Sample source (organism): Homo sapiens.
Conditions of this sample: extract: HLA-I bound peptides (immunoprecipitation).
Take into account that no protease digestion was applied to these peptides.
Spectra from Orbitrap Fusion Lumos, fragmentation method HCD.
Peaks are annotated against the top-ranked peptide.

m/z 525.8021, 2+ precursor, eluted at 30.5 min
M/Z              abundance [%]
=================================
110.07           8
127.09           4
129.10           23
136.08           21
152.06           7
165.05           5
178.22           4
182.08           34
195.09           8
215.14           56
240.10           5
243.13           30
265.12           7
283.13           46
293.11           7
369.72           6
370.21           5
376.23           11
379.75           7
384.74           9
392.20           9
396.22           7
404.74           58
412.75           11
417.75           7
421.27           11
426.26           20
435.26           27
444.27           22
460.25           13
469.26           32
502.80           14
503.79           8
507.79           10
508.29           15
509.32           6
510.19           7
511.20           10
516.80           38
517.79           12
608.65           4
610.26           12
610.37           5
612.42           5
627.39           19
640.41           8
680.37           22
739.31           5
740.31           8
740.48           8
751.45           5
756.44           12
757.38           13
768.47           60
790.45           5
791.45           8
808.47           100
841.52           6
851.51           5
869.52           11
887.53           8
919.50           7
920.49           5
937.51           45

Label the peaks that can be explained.
182.08 y1
283.13 y2
680.37 y5
808.47 y6
404.74 y6(2+)
937.51 y7
469.26 y7(2+)
243.13 b2
640.41 b5
768.47 b6
384.74 b6(2+)
869.52 b7
435.26 b7(2+)
265.12 y2-18
790.45 y6-18
791.45 y6-17
396.22 y6-17(2+)
919.50 y7-18
920.49 y7-17
460.25 y7-18(2+)
509.32 b4-18
751.45 b6-17
376.23 b6-17(2+)
851.51 b7-18
426.26 b7-18(2+)
215.14 a2
612.42 a5
740.48 a6
841.52 a7
516.80 precursor-18(2+)
136.08 Imm-Y

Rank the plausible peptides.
{"LEKRIQTY": 0.99}

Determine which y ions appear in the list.
y1, y2, y5, y6 and y7.

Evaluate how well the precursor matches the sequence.
Error in ppm: +2.6 (calculated m/z 525.8007).